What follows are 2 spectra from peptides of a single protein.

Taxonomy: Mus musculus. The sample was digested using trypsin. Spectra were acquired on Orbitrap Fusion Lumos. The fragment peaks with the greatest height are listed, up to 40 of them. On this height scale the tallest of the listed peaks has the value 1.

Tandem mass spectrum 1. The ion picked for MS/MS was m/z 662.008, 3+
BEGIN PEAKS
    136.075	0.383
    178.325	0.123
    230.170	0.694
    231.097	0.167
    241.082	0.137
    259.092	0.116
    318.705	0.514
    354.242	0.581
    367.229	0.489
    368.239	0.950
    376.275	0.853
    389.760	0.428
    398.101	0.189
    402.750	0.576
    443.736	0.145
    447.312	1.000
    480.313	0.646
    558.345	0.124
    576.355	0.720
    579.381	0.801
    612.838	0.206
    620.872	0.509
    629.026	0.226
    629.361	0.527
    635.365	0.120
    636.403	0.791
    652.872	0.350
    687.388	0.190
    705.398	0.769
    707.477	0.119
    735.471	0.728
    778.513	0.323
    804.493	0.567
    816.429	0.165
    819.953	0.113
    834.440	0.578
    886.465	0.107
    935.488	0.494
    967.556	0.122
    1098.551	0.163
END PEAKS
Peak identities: 376.275 [y1 +K(tmt)]; 447.312 [y2 +A]; 576.355 [y3 +E]; 705.398 [y4 +E]; 834.440 [y5 +E]; 935.488 [y6 +T]; 1098.551 [y7 +Y]; 367.229 [b1 +(tmt)-H]; 480.313 [b2 +L]; 579.381 [b3 +V]; 636.403 [b4 +G]; 318.705 [b4++]; 735.471 [b5 +V]; 368.239 [b5++]; 886.465 [b6 +C(triox)]; 443.736 [b6++]; 558.345 [y3-H2O]; 687.388 [y4-H2O]; 816.429 [y5-H2O]; 707.477 [a5]; 231.097 [TE internal]; 241.082 [EE-H2O internal]; 259.092 [EE internal]; 136.075 [imm. Y]; 230.170 [tag ion]
ID: (tmt)-HLVGVC(triox)YTEEEAK(tmt)
Match confidence: probable, 90%

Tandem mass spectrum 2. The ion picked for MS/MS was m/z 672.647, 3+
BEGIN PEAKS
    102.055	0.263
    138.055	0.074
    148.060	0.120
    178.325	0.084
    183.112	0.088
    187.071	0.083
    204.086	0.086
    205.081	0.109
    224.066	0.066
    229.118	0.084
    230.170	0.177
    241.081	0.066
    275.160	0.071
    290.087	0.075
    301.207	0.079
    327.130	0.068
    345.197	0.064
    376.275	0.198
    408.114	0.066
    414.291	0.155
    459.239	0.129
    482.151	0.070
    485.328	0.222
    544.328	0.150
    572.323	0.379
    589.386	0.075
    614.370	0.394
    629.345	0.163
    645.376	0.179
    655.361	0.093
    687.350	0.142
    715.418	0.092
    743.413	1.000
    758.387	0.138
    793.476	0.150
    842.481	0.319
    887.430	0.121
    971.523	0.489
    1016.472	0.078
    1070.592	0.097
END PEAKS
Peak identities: 148.060 [y1 +E]; 205.081 [y2 +G]; 301.207 [b1 +(tmt)-A]; 414.291 [b2 +L]; 485.328 [b3 +A]; 614.370 [b4 +E]; 743.413 [b5 +E]; 842.481 [b6 +V]; 971.523 [b7 +E]; 1070.592 [b8 +V]; 187.071 [y2-H2O]; 715.418 [a5]; 229.118 [EV internal]; 327.130 [PND internal]; 102.055 [imm. E]; 230.170 [tag ion]
ID: (tmt)-ALAEEVEVQDGPNDDGE
Match confidence: confident, 99%

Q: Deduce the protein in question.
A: Cytochrome c1, heme protein, mitochondrial (Cyc1, Q9D0M3).

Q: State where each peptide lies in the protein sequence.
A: HLVGVCYTEEEAK (134-146), ALAEEVEVQDGPNDDGE (147-163).

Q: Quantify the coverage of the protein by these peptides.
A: They cover 9% of the protein, 30 of its 325 residues.